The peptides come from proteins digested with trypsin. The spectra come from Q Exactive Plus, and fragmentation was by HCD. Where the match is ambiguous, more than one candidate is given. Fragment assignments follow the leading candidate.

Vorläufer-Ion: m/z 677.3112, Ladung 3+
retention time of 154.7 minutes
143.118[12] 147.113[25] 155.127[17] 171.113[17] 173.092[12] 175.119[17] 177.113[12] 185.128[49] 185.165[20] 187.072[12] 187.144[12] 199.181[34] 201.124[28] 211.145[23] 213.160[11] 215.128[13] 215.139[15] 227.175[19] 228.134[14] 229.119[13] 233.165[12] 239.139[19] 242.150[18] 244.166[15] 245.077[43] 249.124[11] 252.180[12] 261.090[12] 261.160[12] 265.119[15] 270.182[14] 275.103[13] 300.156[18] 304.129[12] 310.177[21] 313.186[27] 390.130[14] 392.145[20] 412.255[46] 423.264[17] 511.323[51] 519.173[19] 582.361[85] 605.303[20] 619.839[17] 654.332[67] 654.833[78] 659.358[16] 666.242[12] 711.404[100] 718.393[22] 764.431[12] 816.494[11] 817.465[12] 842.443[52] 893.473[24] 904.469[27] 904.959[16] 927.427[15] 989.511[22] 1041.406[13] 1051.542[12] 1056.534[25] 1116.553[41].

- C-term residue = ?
  Arginine, i.e. R.

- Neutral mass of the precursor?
  2028.912 Da, i.e. (m/z − 1.00728) × 3.

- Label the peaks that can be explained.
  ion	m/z
y1+	185.128
a2+	265.119
internal AVV	270.182
b2-H2O+	275.103
internal EAV	300.156
y2+	313.186
b3-H2O+	390.130
internal DEF	392.145
y3+	412.255
y4+	511.323
b4-H2O+	519.173
y5+	582.361
b5-H2O+	666.242
y6+	711.404
y7+	842.443
y8+	989.511
b8+	1041.406

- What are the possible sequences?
  EYDEFIDEFMEAVVQR[Label:13C(6)15N(4)] (prob. 99%)

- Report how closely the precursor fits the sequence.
  Theoretical m/z = 677.3078, thus error = +5.1 ppm.

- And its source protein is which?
  Malic enzyme (Men-b, E1JIZ4), residues 258 to 273.

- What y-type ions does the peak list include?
  y1, y2, y3, y4, y5, y6, y7 and y8.